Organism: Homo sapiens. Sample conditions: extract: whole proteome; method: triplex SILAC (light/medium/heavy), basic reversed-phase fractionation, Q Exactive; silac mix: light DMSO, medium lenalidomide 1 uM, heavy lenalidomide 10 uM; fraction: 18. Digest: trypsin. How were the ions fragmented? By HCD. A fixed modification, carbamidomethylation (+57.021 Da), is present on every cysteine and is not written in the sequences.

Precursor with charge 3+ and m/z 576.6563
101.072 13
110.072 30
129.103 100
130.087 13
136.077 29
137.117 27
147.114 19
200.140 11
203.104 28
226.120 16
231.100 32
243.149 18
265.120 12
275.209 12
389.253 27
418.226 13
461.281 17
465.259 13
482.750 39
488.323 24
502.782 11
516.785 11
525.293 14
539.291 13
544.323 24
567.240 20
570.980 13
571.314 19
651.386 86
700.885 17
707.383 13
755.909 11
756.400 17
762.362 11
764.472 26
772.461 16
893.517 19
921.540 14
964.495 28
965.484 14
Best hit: AKQHLEQEIYVNKK (prob. 99%)
Mods: none
Calculated mass: 1726.9366 Da
Precursor error: +6.0 ppm
Cleavages seen: 11 of 13
From protein: Kinesin-like protein KIF14 (KIF14, Q15058)
Residues: 1014-1027
Taxon: Homo sapiens
Neutral mass: 1726.947 Da
Fragment assignments: 101.07 = imm. Q, 110.07 = imm. H, 129.10 = y1-18, 130.09 = y1-17, 136.08 = imm. Y, 147.11 = y1, 200.14 = b2, 275.21 = y2, 389.25 = y3, 418.23 = b7^2+, 465.26 = b4, 482.75 = b8^2+, 488.32 = y4, 502.78 = y8-17^2+, 539.29 = b9^2+, 570.98 = precursor-17^3+, 571.31 = precursor-17^3+ M+1, 651.39 = y5, 700.89 = y11^2+, 707.38 = b6, 755.91 = y12-18^2+, 756.40 = y12-17^2+, 764.47 = y6, 893.52 = y7, 964.50 = b8